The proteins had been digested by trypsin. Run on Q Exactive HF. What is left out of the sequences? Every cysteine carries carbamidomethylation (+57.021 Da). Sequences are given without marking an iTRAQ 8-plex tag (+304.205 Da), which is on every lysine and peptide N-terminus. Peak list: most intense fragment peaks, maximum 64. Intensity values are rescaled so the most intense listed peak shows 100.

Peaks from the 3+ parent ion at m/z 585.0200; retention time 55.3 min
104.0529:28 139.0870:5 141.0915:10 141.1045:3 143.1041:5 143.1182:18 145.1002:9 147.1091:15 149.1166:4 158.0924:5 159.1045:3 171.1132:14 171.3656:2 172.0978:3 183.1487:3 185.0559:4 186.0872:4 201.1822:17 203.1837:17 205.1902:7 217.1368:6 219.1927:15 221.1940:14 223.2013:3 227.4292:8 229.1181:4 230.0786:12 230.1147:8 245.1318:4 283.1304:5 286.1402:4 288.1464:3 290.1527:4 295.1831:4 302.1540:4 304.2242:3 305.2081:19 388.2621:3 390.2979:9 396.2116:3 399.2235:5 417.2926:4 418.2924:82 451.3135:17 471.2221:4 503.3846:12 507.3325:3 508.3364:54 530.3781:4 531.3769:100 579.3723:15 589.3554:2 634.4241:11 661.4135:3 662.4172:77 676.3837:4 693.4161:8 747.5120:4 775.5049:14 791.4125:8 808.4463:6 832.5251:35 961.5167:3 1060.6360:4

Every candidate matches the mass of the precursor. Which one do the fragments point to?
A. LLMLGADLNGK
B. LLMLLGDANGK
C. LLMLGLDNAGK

C, i.e. LLMLGLDNAGK. Count of matched b and y ions: 7 for A, 9 for B and 11 for C.

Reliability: 99%
Annotated peaks:
  451.3135 y1
  508.3364 y2
  579.3723 y3
  693.4161 y4
  808.4463 y5
  418.2924 b1
  531.3769 b2
  662.4172 b3
  775.5049 b4
  832.5251 b5
  1060.6360 b7
  676.3837 y4-NH3
  791.4125 y5-NH3
  396.2116 y5-NH3^2
  961.5167 y7-NH3
  390.2979 a1
  503.3846 a2
  634.4241 a3
  143.1182 int(LG-CO)
  158.0924 int(NA-CO)
  171.1132 int(LG)
  186.0872 int(NA)
  217.1368 int(LM-CO)
  229.1181 int(LD)
  245.1318 int(LM)
  286.1402 int(GLD)
  302.1540 int(MLG)
  399.2235 int(LGLD)
  104.0529 immonium M
  305.2081 whole tag